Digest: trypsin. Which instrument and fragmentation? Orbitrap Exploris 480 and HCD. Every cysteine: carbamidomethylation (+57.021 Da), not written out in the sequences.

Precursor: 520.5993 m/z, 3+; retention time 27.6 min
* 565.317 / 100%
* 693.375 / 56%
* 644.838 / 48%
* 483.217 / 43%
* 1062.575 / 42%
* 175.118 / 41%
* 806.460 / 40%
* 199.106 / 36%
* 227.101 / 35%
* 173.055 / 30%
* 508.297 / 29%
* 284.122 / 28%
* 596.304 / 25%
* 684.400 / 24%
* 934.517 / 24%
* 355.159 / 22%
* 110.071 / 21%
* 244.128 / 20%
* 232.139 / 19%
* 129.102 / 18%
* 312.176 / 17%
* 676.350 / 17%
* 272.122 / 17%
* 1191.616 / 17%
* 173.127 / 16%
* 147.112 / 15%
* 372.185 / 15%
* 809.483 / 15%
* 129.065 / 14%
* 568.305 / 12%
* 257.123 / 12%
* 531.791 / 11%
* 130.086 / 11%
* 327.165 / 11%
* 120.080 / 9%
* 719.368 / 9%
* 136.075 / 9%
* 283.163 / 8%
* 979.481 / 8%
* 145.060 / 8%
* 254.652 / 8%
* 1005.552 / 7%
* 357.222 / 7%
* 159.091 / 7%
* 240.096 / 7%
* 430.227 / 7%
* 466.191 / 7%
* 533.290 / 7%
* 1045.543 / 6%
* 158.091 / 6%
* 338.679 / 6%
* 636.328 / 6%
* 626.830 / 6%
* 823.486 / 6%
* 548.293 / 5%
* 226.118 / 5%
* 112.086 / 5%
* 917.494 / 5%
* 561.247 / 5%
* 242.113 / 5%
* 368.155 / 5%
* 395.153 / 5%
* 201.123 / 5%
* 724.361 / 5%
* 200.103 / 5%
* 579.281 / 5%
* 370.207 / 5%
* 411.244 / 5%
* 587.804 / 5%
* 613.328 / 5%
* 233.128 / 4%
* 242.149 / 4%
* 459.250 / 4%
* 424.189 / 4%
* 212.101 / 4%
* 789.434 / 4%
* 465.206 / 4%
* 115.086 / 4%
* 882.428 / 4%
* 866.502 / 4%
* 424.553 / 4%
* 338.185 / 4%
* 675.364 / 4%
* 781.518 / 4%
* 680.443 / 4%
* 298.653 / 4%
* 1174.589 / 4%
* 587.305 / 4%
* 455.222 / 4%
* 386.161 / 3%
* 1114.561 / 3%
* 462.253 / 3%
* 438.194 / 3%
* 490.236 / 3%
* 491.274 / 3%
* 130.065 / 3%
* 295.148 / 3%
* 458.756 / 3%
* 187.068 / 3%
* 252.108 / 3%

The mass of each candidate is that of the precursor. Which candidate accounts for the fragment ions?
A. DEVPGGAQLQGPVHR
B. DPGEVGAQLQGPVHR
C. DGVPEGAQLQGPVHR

DGVPEGAQLQGPVHR (C).

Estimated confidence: 99%
Fragment matches:
* 110.071 = imm(H)
* 112.086 = imm(R-NH3)
* 129.065 = internal-GA
* 145.060 = a(2)
* 158.091 = y(1)-NH3
* 173.055 = b(2)
* 175.118 = y(1)
* 187.068 = internal-EG
* 199.106 = internal-PE-CO
* 200.103 = internal-AQ
* 227.101 = internal-PE
* 242.149 = internal-QL
* 244.128 = a(3)
* 254.652 = y(4)++
* 257.123 = internal-GAQ
* 272.122 = b(3)
* 283.163 = y(5)++
* 284.122 = internal-PEG
* 295.148 = y(2)-NH3
* 312.176 = y(2)
* 338.679 = y(6)-NH3++
* 355.159 = internal-PEGA
* 370.207 = internal-QLQ
* 411.244 = y(3)
* 430.227 = y(12)+++
* 459.250 = y(8)-NH3++
* 483.217 = internal-PEGAQ
* 491.274 = y(4)-NH3
* 508.297 = y(4)
* 531.791 = y(10)++
* 548.293 = y(5)-NH3
* 565.317 = y(5)
* 587.305 = y(11)-H2O++
* 587.804 = y(11)-NH3++
* 596.304 = internal-PEGAQL
* 636.328 = y(12)-NH3++
* 644.838 = y(12)++
* 676.350 = y(6)-NH3
* 693.375 = y(6)
* 789.434 = y(7)-NH3
* 806.460 = y(7)
* 917.494 = y(8)-NH3
* 934.517 = y(8)
* 1005.552 = y(9)
* 1045.543 = y(10)-NH3
* 1062.575 = y(10)
* 1174.589 = y(11)-NH3
* 1191.616 = y(11)
Likely also present: SIRPLLEGR, charge 2, m/z 520.81; its peaks: b(2) 201.123, y(2) 232.139, b(3) 357.222, b(6) 680.443, y(6) 684.400, b(7) 809.483, b(8) 866.502